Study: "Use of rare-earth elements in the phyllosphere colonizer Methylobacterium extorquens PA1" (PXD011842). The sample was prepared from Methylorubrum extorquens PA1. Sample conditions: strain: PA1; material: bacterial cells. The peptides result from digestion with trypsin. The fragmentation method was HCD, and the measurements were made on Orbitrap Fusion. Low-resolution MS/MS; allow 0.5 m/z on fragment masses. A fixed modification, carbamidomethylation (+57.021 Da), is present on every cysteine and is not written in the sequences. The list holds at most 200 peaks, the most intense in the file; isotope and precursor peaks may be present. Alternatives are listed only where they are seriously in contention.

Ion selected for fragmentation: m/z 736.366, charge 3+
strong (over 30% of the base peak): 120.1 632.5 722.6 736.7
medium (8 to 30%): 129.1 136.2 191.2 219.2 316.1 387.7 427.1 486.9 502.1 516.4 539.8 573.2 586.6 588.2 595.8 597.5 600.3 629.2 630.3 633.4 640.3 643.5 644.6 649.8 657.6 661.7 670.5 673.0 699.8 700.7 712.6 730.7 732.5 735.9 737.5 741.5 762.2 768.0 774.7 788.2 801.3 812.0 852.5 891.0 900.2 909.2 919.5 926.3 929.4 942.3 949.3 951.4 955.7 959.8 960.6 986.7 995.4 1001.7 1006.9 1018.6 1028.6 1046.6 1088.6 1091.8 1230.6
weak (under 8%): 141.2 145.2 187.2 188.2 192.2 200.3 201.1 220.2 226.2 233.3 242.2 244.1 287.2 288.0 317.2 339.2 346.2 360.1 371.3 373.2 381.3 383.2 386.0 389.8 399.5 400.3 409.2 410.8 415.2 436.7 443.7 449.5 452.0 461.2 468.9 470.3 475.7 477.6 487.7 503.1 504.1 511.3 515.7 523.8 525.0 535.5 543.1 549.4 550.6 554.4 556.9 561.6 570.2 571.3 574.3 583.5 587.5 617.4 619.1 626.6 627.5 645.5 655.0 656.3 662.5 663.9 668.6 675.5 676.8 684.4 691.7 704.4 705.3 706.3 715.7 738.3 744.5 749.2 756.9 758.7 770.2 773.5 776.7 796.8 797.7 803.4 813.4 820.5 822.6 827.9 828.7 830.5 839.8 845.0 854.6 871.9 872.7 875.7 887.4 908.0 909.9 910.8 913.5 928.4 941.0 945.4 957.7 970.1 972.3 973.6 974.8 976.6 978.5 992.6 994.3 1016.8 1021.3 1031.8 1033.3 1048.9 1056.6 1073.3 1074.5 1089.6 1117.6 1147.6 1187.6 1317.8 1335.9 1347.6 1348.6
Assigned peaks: 120.1: imm F, 129.1: y1-H2O, 191.2: a2, 219.2: b2, 516.4: y4, 573.2: y5, 644.6: y6, 645.5: y6 isotope, 773.5: y7, 788.2: y14++, 852.5: y15++, 909.2: y16++, 959.8: y17++, 973.6: y9, 1088.6: y10, 1089.6: y10 isotope, 1187.6: y11, 1317.8: b12-H2O, 1347.6: y12
Candidates, best first:
  FAATLEKVCVDTVEAGHMTK (confidence 0.98)
Elemental formula: C95H155N25O31S2; Monoisotopic mass: 2206.0762 Da; Matched intensity: 14%; Cleavages seen: 13 of 19; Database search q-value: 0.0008; Protein match: Isocitrate dehydrogenase [NADP] (icd, A0A1S1P833); Position in protein: 353-372; Protein's organism: Methylorubrum extorquens; Observed mass: 2206.076 Da; Order taken from the database: F1-A2, K7-V8, T12-V13, H17-K20